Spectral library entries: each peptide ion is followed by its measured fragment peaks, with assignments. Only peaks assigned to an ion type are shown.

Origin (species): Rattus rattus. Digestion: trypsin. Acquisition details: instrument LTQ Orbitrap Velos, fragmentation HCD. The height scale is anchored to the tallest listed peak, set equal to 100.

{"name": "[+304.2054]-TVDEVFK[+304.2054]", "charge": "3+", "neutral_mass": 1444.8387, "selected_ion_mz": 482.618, "mass_to_charge": [102.055, 217.082, 245.077, 299.696, 305.210, 378.262, 406.258, 433.305, 451.316, 477.332, 487.316, 505.326, 598.384, 602.342, 620.354, 721.402, 731.385, 749.396, 848.461], "i": [20, 6, 17, 3, 9, 3, 36, 2, 66, 7, 10, 18, 35, 10, 100, 18, 4, 45, 4], "ann": ["E immonium", "int(DE-CO)", "int(DE)", "y2²⁺", "whole tag", "a1", "b1", "y1-H2O", "y1", "a2", "b2-H2O", "b2", "y2", "b3-H2O", "b3", "a4", "b4-H2O", "b4", "b5"]}
Match probability: 99%